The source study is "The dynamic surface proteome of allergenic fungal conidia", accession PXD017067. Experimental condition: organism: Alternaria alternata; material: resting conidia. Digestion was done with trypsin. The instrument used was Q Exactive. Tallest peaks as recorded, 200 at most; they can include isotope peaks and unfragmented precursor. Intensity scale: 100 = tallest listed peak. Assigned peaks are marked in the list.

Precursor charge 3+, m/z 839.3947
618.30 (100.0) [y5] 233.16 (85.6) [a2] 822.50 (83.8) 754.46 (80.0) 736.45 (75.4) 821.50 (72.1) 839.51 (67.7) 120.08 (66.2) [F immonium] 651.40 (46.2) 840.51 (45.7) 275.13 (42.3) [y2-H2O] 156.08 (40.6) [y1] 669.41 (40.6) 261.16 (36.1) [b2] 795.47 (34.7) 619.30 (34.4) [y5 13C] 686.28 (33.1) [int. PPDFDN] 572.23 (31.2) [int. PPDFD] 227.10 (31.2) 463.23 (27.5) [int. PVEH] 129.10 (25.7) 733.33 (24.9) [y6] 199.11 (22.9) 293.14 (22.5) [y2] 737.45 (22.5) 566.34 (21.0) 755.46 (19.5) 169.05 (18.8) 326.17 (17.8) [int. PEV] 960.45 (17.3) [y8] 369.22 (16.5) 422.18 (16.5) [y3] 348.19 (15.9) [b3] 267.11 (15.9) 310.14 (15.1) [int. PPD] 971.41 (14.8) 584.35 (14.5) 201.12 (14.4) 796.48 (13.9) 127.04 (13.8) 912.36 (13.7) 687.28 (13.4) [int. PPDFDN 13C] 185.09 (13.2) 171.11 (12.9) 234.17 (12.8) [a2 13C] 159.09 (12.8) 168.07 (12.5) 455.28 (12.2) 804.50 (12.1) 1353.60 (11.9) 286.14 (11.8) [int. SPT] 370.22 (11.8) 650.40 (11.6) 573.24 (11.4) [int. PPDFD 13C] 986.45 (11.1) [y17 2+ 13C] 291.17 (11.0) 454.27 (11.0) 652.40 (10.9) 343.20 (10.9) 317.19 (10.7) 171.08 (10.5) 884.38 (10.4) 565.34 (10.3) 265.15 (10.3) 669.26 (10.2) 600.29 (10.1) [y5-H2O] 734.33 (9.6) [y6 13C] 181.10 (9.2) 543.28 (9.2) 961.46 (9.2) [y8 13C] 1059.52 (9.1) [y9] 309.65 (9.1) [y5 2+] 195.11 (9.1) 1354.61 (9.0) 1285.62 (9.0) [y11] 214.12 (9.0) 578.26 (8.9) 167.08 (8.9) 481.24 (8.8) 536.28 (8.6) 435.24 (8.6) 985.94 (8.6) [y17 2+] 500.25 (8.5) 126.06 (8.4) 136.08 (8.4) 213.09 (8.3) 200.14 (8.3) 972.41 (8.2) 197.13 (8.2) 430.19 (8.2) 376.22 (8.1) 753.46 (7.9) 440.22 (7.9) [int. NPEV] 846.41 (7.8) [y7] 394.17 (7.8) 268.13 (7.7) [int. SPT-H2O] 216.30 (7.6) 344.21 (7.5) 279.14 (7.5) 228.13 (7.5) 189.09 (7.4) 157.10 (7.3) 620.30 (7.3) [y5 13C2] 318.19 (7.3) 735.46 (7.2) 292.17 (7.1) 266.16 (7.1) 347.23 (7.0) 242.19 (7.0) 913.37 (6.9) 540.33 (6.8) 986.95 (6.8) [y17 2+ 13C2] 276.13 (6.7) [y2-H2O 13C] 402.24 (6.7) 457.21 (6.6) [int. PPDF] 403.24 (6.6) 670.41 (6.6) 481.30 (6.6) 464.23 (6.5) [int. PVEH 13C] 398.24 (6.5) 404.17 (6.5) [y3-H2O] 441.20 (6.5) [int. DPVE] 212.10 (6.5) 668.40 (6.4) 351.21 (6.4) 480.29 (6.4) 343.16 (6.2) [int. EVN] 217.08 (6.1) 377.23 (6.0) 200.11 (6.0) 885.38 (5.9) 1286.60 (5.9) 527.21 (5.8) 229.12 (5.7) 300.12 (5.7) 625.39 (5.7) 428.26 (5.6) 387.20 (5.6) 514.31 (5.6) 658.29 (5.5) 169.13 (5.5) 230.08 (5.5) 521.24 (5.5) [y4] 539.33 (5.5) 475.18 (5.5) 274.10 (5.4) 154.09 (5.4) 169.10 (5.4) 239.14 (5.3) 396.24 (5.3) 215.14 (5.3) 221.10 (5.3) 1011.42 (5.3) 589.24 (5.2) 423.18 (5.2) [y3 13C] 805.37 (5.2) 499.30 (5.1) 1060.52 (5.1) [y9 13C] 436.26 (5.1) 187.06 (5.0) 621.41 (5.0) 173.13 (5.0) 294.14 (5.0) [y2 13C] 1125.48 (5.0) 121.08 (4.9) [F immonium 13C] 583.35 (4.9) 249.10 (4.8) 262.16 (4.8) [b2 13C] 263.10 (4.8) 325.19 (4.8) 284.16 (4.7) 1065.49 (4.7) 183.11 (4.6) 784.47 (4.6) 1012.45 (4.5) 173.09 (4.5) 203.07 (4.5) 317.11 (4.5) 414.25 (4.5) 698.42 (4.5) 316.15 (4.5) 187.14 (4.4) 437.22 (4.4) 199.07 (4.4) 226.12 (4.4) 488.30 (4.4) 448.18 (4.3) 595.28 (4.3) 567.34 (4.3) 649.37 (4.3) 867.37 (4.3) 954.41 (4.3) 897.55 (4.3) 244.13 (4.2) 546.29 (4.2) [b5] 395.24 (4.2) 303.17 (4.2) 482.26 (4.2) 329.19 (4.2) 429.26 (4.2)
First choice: FISPTPPDFDNPEVNIDPVEHH, 99%
Elemental formula: C114H162N28O37 | Error: -1.3 ppm | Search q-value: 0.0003 | Neutral mass: 2515.162 Da | Stretches of unproven order: F1-I2, P4-T5, P6-N11, P12-E13